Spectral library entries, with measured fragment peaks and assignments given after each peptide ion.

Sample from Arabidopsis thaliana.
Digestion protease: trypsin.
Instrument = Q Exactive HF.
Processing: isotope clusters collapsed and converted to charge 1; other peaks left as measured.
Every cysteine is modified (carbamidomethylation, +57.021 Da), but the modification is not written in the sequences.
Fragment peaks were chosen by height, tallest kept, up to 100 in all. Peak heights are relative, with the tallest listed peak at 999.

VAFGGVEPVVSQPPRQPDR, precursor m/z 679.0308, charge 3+
143.1178 / 72 = a2
147.1128 / 18
157.1337 / 20
171.1126 / 90 = b2
173.1283 / 12
175.1189 / 90 = y1
185.1279 / 19
185.1643 / 19
191.1176 / 22
197.1280 / 14 = internal-PV
201.1229 / 14
205.0967 / 17 = internal-FG
213.1589 / 14
214.1186 / 21 = internal-GGV
215.1389 / 21
227.1745 / 13
228.1348 / 11
242.1503 / 21
242.1858 / 17
243.1333 / 14
244.1656 / 13
262.1169 / 44 = internal-FGG
272.1715 / 12
273.1578 / 20
276.1319 / 11 = internal-AFG
285.1564 / 15
318.1811 / 18 = b3
333.1922 / 57
341.2544 / 11
343.1588 / 22 = internal-GGVE
361.1878 / 24 = internal-FGGV
387.1989 / 15 = y3
404.2264 / 32 = a5
432.2222 / 31 = b5
457.2782 / 25
462.2350 / 24
485.7413 / 13
490.2289 / 19
503.2936 / 14
508.7771 / 21
561.2712 / 16
590.3171 / 39 = y10(2+)
661.3143 / 17
669.8100 / 24
734.3387 / 13
772.4131 / 13
780.3729 / 12
803.4236 / 18
832.4240 / 23
847.4202 / 15
848.4259 / 21
860.9496 / 17
865.4505 / 24
895.4028 / 12
930.4777 / 18
934.4778 / 20
1002.4649 / 10
1016.5480 / 25
1017.5286 / 16
1059.5193 / 17
1080.5516 / 51 = y9
1145.5631 / 11
1201.6168 / 20
1278.6779 / 31 = y11
1339.6558 / 40
1356.6479 / 456
1375.7419 / 999 = y12
1486.7664 / 82 = y13-H2O
1504.7839 / 483 = y13
1603.8540 / 125 = y14
1660.8737 / 278 = y15
1717.8962 / 620 = y16
1864.9618 / 405 = y17
1936.0016 / 109 = y18
Probability correct: 99%

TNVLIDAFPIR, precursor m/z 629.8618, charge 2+
130.0865 / 57
133.0609 / 75
136.0757 / 173
147.1127 / 147
172.0714 / 39
173.1280 / 37
175.1190 / 115 = y1
185.1647 / 904
187.1439 / 290
188.1028 / 37 = a2
197.1285 / 51
199.0716 / 68 = b2-NH3
199.1073 / 58
199.1796 / 37
201.1243 / 43
213.1596 / 300
215.1391 / 202
216.0978 / 847 = b2
226.1187 / 93
227.1029 / 98
228.1336 / 53
235.1202 / 67
237.1231 / 79
243.1325 / 136
260.1964 / 75
261.1546 / 74
270.1445 / 62
285.1296 / 61
286.1380 / 82
287.1711 / 37 = a3
290.0795 / 40
298.1385 / 54 = b3-NH3
315.1659 / 647 = b3
331.2339 / 86
332.1920 / 58
338.2049 / 84
368.2292 / 45 = y3-NH3
376.1924 / 87
383.2287 / 100
385.2542 / 136 = y3
400.1820 / 69
411.2246 / 46 = b4-NH3
428.2496 / 194 = b4
446.2607 / 58
489.2813 / 50
495.2538 / 81
511.2537 / 77
528.2554 / 125
531.2831 / 63
532.3257 / 110 = y4
555.8004 / 39
559.2874 / 142
580.2744 / 45
590.3262 / 65
593.3287 / 146
598.2964 / 52
603.3627 / 303 = y5
615.3130 / 200
627.3199 / 79
658.3163 / 160
687.3461 / 38
706.4174 / 68
708.3077 / 41
710.3742 / 60 = b7-NH3
718.3883 / 667 = y6
761.3352 / 53
771.4033 / 100
774.3808 / 101
775.3995 / 40
776.3897 / 43
779.3493 / 161
798.4494 / 63
812.4098 / 39
829.9163 / 107
830.4299 / 56
831.4720 / 765 = y7
835.4532 / 61
836.4294 / 55
884.4918 / 53
887.9620 / 144
903.4308 / 88
944.5574 / 679 = y8
946.5786 / 52
964.4899 / 58
1005.4442 / 91
1016.5073 / 71
1043.6266 / 258 = y9
1043.6375 / 166
1061.5507 / 525
1090.4526 / 93
1110.5669 / 37
1130.5592 / 41
1148.5826 / 382
1150.6010 / 42
1240.6552 / 82
1276.6774 / 130
1296.6047 / 56
1390.7133 / 88
1503.8073 / 141
1675.8525 / 999
Probability correct: 99%

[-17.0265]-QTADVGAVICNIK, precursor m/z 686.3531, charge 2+
101.0714 / 54 = imm(Q)
110.0713 / 39
120.0810 / 194
129.1023 / 83 = y1-H2O
130.0866 / 80 = y1-NH3
136.0760 / 90
141.0659 / 37
143.1178 / 44
147.1128 / 168 = y1
157.1336 / 56
159.0916 / 41
170.0598 / 43
171.1128 / 48
173.1286 / 83
175.1191 / 52
185.0919 / 44 = a2
185.1281 / 102
185.1653 / 65
187.0713 / 64
187.1066 / 84
187.1438 / 46
197.1284 / 88
199.1806 / 154
201.1236 / 110
213.1592 / 36
215.1391 / 197
225.1236 / 72
226.1190 / 23
227.1748 / 111
228.1347 / 94 = internal-VGA
229.1174 / 79
238.1191 / 77
240.1345 / 42
242.1502 / 53
245.0764 / 40
256.1656 / 81
258.1446 / 78
260.1967 / 76 = y2
284.1239 / 109 = b3
286.1401 / 371 = internal-ADV
299.1353 / 82
303.1777 / 65
310.1770 / 105
320.1241 / 46
343.1593 / 38 = internal-ADVG
351.1665 / 48
353.1437 / 155
371.1557 / 119 = a4
374.2444 / 81 = y3
381.2135 / 36
388.1627 / 83 = internal-ICN
397.1719 / 105
398.2022 / 46
399.1504 / 830 = b4
399.2211 / 248
430.2466 / 60
431.0880 / 23
448.2534 / 56
452.2106 / 33
470.2234 / 178
484.3125 / 37
498.2037 / 276
501.2463 / 23 = internal-ICNI
507.2682 / 154
516.2079 / 226
534.2793 / 287
555.2394 / 277 = b6
608.3165 / 422
626.2729 / 102 = b7
629.2897 / 115
634.8302 / 69
647.3567 / 297 = y5
649.3498 / 39
659.3292 / 30
707.3850 / 297
712.4349 / 213
728.3759 / 70
746.4226 / 336 = y6
747.9113 / 46
790.4065 / 59
817.4580 / 136 = y7
820.4709 / 96
841.4700 / 66
859.4888 / 482
861.4475 / 124
862.4297 / 35
874.4824 / 999 = y8
921.5278 / 69
956.5065 / 222
972.5693 / 67
973.5505 / 63 = y9
974.5308 / 70
986.5397 / 27
999.4814 / 141
1045.5687 / 69
1085.6464 / 38
1144.6030 / 92
1169.5768 / 79
1169.5887 / 75
1381.7373 / 83
Probability correct: 99%